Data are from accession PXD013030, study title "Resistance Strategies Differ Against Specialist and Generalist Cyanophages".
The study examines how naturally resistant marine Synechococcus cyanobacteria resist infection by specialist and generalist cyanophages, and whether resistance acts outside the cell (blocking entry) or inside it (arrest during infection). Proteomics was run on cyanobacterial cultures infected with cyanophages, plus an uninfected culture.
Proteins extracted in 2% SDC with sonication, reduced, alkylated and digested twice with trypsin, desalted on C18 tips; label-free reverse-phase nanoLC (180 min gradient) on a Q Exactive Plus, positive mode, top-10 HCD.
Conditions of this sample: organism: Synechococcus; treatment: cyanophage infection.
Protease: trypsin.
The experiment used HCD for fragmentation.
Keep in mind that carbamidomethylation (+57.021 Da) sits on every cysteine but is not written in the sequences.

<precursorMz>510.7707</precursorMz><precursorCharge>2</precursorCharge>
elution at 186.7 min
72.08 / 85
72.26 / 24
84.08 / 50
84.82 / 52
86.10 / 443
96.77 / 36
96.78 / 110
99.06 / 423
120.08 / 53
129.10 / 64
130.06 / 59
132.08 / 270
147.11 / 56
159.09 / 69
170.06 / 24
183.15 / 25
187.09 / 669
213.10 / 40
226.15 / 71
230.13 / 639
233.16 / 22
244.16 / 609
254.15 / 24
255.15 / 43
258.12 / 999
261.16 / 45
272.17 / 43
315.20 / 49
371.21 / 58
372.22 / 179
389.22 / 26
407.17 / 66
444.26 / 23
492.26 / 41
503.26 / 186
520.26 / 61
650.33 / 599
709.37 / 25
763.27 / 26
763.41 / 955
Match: AWLFMGAPK
ID confidence: high, 99%
Chemical formula: C50H73N11O10S
Precursor error: +0.6 ppm
Matched intensity: 71%
Backbone bonds with an ion: 7 of 8
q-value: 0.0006
Measured neutral mass: 1019.527 Da
Fragment assignments:
72.08 / 85 <?>
72.26 / 24 <?>
84.08 / 50 <imm. K-NH3>
84.82 / 52 <?>
86.10 / 443 <imm. L/I>
96.77 / 36 <?>
96.78 / 110 <?>
99.06 / 423 <?>
120.08 / 53 <imm. F>
129.10 / 64 <y(1)-H2O>
130.06 / 59 <?>
132.08 / 270 <?>
147.11 / 56 <y(1)>
159.09 / 69 <imm. W>
170.06 / 24 <?>
183.15 / 25 <?>
187.09 / 669 <?>
213.10 / 40 <?>
226.15 / 71 <y(2)-H2O>
230.13 / 639 <a(2)>
233.16 / 22 <int. LF-CO>
244.16 / 609 <y(2)>
254.15 / 24 <?>
255.15 / 43 <?>
258.12 / 999 <b(2)>
261.16 / 45 <int. LF>
272.17 / 43 <?>
315.20 / 49 <y(3)>
371.21 / 58 <b(3)>
372.22 / 179 <y(4)>
389.22 / 26 <?>
407.17 / 66 <int. FMGA>
444.26 / 23 <?>
492.26 / 41 <?>
503.26 / 186 <y(5)>
520.26 / 61 <?>
650.33 / 599 <y(6)>
709.37 / 25 <?>
763.27 / 26 <?>
763.41 / 955 <y(7)>